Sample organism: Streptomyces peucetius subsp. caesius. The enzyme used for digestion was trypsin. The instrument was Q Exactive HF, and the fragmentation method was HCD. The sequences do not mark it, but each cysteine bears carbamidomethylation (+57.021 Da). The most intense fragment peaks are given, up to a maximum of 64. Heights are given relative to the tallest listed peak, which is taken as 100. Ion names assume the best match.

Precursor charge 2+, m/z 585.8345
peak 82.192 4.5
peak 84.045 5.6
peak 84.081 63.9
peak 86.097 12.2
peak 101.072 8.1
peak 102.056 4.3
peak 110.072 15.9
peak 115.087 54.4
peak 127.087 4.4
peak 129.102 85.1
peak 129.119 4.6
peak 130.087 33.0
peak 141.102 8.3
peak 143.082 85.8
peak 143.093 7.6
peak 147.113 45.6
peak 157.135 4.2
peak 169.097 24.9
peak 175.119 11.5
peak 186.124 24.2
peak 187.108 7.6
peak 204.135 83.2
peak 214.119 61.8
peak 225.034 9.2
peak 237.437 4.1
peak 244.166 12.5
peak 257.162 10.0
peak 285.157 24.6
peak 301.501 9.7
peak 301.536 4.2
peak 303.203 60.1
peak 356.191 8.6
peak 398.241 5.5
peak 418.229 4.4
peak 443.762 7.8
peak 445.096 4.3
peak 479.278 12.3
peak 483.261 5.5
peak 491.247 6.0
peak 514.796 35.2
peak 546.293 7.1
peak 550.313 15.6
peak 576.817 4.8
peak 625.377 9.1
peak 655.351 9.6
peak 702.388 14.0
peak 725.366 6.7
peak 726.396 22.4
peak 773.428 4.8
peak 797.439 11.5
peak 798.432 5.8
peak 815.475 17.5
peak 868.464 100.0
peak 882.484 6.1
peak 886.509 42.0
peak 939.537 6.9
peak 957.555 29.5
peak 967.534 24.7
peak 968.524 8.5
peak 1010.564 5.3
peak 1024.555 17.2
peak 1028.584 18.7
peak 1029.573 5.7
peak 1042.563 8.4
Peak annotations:
- 84.045: Imm-Q-NH3
- 84.081: Imm-K-NH3
- 86.097: Imm-L/I
- 101.072: Imm-Q
- 115.087: a2
- 129.102: y1-H2O
- 130.087: y1-NH3
- 143.082: b2
- 147.113: y1
- 186.124: a3
- 187.108: y2-NH3
- 204.135: y2
- 214.119: b3
- 257.162: a4
- 285.157: b4
- 303.203: y3
- 356.191: b5
- 418.229: y4
- 443.762: y8^2
- 479.278: y9^2
- 514.796: y10^2
- 546.293: y5
- 550.313: y11^2
- 625.377: b7
- 702.388: y6
- 815.475: y7
- 868.464: b9
- 886.509: y8
- 939.537: y9-H2O
- 957.555: y9
- 967.534: b10
- 1024.555: b11
- 1028.584: y10
Likeliest peptide: AAAAALRQDVGK
Confidence: 0.99
Error: +2.4 ppm | Cleavages seen: 11 of 11 | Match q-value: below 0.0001